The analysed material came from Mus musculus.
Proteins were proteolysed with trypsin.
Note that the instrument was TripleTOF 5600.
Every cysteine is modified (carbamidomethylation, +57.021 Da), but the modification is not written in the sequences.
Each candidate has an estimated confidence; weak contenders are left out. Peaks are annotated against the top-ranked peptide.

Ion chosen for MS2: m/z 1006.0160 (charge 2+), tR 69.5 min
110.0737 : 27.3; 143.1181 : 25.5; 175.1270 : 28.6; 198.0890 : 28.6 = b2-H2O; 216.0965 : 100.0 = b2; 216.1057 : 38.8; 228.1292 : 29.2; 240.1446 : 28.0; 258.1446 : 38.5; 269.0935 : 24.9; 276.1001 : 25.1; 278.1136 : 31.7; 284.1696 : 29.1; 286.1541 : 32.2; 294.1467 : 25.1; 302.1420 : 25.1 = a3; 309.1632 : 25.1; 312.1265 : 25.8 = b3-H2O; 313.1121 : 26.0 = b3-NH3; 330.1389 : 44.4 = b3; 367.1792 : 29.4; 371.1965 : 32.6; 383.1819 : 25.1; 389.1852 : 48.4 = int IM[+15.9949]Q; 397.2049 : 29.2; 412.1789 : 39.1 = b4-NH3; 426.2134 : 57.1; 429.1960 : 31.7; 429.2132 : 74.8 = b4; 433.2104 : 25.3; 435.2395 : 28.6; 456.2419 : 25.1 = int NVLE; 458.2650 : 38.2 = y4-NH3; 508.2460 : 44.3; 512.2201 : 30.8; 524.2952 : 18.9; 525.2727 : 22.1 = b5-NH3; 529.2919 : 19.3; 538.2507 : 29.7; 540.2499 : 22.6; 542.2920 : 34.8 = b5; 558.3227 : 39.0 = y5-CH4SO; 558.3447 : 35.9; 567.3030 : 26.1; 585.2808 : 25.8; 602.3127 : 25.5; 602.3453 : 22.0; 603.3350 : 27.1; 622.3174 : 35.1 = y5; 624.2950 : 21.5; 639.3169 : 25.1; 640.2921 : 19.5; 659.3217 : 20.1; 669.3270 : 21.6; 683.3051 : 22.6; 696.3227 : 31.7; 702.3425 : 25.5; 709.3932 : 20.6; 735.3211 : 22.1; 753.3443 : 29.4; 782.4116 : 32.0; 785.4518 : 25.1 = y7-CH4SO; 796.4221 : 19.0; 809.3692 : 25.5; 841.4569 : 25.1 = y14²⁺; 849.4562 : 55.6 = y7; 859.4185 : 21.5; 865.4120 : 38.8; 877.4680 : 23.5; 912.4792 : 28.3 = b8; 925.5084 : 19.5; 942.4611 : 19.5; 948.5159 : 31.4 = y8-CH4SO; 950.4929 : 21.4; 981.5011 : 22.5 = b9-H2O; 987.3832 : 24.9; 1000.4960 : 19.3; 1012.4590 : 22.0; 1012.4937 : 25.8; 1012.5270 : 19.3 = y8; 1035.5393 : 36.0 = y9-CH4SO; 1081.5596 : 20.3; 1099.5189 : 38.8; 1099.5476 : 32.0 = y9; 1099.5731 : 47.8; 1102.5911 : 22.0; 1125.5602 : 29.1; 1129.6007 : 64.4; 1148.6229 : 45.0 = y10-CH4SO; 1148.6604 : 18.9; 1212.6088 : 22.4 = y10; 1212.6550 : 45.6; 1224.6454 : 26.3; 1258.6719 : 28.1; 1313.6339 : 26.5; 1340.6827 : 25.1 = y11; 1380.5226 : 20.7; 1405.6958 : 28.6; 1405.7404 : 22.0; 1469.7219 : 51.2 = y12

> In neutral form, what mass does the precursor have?
Multiplying (m/z − 1.00728) by 2 gives a neutral mass of 2010.017 Da.

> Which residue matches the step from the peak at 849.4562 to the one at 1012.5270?
The two peaks differ by 163.0708; this matches tyrosine (Y), residue mass 163.0633.

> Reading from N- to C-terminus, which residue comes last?
It is lysine (K).

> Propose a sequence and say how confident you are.
1) NTNVLEQLSYNIM[+15.9949]QLSK | very strong, 99%

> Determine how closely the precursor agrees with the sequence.
m/z calculated: 1006.0119. Resulting error: +4.1 ppm.

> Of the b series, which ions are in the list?
b2, b3, b4, b5 and b8.

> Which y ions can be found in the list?
y5, y7, y8, y9, y10, y11, y12 and y14.